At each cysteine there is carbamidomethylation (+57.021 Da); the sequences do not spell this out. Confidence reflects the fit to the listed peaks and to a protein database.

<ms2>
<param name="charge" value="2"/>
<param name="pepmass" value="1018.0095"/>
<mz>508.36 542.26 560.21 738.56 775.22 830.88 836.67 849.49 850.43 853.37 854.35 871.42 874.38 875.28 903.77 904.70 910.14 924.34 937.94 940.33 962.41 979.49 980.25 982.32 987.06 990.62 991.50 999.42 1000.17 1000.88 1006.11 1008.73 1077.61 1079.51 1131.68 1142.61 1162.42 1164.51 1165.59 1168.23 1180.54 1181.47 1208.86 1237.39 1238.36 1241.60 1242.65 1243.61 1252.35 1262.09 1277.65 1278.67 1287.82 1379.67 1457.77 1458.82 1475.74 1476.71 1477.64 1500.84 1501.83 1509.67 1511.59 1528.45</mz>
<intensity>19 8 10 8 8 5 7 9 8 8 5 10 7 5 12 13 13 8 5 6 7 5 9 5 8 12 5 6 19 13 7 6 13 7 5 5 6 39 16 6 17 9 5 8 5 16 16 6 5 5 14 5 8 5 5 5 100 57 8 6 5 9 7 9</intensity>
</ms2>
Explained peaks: y4 (508.36); y7 +NNI (849.49); y8 +L (962.41); y9 +D (1077.61); y10 +S (1164.51); y11 +L (1277.65); y13 +PT (1475.74); y13++ (738.56); y17++ (910.14); b6 (560.21); b9 +PTL (871.42); y13-H2O (1457.77); b6-H2O (542.26); b9-H2O (853.37); b10-H2O (940.33); b15-H2O (1509.67); y10 13C (1165.59); y11 13C (1278.67); y13 13C (1476.71)
Shortlist:
1. ESASGQPTLSDLNNIYGLR | confident
Formula: C86H139N25O32
Matched intensity: 50%
Backbone bonds with an ion: 8 of 18
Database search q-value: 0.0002
Residues whose order the peaks leave open: E1-S2, A3-Q6, P7-T8, N13-I15, Y16-R19

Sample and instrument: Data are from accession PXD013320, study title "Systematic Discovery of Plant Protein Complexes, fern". Material from Ceratopteris richardii was analysed. The sample: run type: fraction series; material: frond extract; extract: native extract, size exclusion chromatography. Proteins were digested with trypsin. What were the spectra measured on? Orbitrap Fusion. Expect fragment mass errors of up to 0.5 m/z.